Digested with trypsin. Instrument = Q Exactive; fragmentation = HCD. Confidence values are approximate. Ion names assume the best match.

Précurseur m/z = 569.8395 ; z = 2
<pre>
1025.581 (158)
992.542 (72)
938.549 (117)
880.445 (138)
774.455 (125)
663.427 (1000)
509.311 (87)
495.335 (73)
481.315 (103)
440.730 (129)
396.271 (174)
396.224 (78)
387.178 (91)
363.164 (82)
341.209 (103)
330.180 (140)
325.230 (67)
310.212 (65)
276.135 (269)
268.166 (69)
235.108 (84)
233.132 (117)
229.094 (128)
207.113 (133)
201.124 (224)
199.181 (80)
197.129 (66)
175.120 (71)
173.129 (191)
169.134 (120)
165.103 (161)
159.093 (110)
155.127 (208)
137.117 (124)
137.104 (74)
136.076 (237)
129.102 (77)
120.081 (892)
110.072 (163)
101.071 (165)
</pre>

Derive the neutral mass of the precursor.
1137.664 Da, obtained as 2 × (m/z − 1.00728).

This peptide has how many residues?
11 residues in total.

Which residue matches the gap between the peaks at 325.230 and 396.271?
The gap equals 71.041 and corresponds to alanine (A), which has a residue mass of 71.037.

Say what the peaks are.
y1 (155.127), y3 (325.230), y4 (396.271), y5 (495.335), y7 (663.427), y9 (938.549), y10 (1025.581), b2 (201.124), y1-H2O (137.117), y8-NH3 (774.455), b3-H2O (330.180), a2 (173.129), int(SF-CO) (207.113), int(SF) (235.108), int(PAV) (268.166), int(FQ) (276.135), int(SFQ) (363.164), int(QPAV) (396.224), immonium Q (101.071), immonium F (120.081)

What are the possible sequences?
1) ISFQPAVAGIK(+8.01)	0.99

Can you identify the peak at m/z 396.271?
Ion: y4. m/z: 396.271. Corresponds to the last 4 residues (AGIK), charge 1+.

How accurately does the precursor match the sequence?
Using the theoretical m/z of 569.8391, one obtains an error of +0.6 ppm.

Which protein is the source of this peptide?
Integral membrane protein 2C (ITM2C, Q9NQX7), residues 4 to 14.

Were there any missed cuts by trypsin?
Count: 0.